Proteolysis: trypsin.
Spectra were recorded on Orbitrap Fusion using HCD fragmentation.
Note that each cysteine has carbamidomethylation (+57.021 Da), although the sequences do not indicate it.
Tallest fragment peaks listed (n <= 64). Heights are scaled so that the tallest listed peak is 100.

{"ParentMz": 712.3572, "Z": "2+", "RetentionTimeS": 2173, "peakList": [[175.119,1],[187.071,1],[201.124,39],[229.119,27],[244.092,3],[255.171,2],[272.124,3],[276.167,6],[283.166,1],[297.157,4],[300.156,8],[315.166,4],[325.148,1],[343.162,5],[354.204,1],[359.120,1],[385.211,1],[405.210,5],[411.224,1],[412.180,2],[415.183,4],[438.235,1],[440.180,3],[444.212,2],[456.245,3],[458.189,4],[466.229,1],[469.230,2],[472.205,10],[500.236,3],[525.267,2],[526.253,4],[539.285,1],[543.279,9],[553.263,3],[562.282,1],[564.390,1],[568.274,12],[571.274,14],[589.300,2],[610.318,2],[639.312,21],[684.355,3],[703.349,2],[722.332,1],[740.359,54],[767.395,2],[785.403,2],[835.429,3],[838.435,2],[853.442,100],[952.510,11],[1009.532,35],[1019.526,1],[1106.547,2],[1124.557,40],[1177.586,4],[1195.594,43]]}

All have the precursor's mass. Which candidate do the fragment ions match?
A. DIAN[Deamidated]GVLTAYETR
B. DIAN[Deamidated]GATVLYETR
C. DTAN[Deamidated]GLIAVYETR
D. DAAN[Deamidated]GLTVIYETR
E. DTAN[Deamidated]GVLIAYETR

Final answer: A, DIAN[Deamidated]GVLTAYETR. Matched b and y ions: 18 for A, 12 for B, 4 for C, 5 for D and 6 for E.

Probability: 99%
Explained peaks: 175.119: y1; 187.071: internal AN[Deamidated]; 201.124: a2; 229.119: b2; 244.092: internal AN[Deamidated]G; 272.124: internal N[Deamidated]GV; 276.167: y2; 300.156: b3; 343.162: internal AN[Deamidated]GV; 385.211: internal N[Deamidated]GVL; 405.210: y3; 415.183: b4; 444.212: a5; 472.205: b5; 543.279: a6; 553.263: b6-H2O; 568.274: y4; 571.274: b6; 589.300: y11-H2O++; 639.312: y5; 684.355: b7; 703.349: parent-H2O++; 740.359: y6; 767.395: b8-H2O; 785.403: b8; 835.429: y7-H2O; 838.435: b9-H2O; 853.442: y7; 952.510: y8; 1009.532: y9; 1106.547: y10-H2O; 1124.557: y10; 1177.586: y11-H2O; 1195.594: y11